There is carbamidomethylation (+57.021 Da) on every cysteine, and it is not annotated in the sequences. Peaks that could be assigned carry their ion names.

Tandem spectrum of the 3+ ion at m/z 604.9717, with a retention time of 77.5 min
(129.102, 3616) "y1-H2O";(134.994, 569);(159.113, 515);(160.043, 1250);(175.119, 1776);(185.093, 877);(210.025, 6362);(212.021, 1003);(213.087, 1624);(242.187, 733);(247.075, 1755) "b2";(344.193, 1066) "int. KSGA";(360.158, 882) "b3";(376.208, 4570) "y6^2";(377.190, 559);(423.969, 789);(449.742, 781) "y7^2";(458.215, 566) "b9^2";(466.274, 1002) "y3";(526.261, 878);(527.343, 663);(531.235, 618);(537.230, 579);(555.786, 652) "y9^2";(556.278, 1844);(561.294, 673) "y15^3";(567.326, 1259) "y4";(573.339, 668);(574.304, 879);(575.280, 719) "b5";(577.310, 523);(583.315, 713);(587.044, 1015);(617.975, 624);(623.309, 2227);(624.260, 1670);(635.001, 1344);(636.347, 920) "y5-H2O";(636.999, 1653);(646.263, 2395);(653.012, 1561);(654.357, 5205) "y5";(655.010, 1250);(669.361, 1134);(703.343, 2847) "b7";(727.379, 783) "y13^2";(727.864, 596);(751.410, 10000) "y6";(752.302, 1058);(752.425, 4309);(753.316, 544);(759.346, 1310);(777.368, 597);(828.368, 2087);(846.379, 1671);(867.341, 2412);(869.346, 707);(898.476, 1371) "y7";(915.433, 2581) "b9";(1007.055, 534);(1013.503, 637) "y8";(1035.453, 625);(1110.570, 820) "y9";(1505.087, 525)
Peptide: MDIKSGAPDFPSTYRK
Reliability: 0.99
Calculated mass: 1811.8876 Da
Precursor mass error: +3.1 ppm
Explained intensity: 44%
Cleavages seen: 11 of 15

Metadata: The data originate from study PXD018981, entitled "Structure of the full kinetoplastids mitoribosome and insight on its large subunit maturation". The study covers Leishmania tarentolae and Trypanosoma cruzi cruzi. Digestion protease: trypsin. Source instrument: Q Exactive.